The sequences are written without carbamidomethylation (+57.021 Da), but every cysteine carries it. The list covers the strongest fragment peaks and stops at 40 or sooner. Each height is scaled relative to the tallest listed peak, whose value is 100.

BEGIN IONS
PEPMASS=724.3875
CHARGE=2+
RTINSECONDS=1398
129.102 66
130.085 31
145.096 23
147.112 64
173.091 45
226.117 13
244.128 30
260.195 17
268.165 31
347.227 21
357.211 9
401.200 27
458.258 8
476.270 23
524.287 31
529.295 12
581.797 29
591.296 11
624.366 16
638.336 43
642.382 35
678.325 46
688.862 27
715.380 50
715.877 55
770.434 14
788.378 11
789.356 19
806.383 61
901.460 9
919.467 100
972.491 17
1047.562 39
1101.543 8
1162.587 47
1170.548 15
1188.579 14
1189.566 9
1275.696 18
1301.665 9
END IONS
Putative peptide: ATLDKLQSDESIK [99%]
PTMs: none
Formula: C61H106N16O24
Calculated monoisotopic mass: 1446.7566 Da
Mass error: +2.7 ppm
Share of listed intensity explained: 97%
Bond coverage: 12 of 12
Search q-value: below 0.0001
Protein match: Trifunctional enzyme subunit alpha, mitochondrial (ech-1.2, Q9GYT0)
Species: Caenorhabditis elegans
Precursor neutral mass: 1446.760 Da
Residues the ladder does not order: none
What each peak is: y8 (919.467), y1-H2O (129.102), y1 (147.112), y7 (806.383), parent-NH3++ (715.877), parent-H2O++ (715.380), y10 (1162.587), y6 (678.325), b2 (173.091), y11++ (638.336), y9 (1047.562), b6 (642.382), y9++ (524.287), b3-H2O (268.165), y1-NH3 (130.085), int. DK (244.128), y10++ (581.797), b4 (401.200), y12++ (688.862), a2 (145.096), y4 (476.270), y3 (347.227), y7-NH3 (789.356), y2 (260.195), b9 (972.491), b6-H2O (624.366), b11-H2O (1170.548), b11 (1188.579), b7 (770.434), b5 (529.295), y5 (591.296), y7-H2O (788.378), y8-H2O (901.460), int. LDK (357.211), b12 (1301.665), b10 (1101.543), y4-H2O (458.258)

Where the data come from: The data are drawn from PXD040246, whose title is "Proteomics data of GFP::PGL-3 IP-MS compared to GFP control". Organism: Caenorhabditis elegans. Experimental condition: material: embryos; treatment: heat stress (26 °C); extract: GFP-Trap immunoprecipitation. The digestion used trypsin. Note that the data were acquired on Orbitrap Exploris 480 with HCD fragmentation.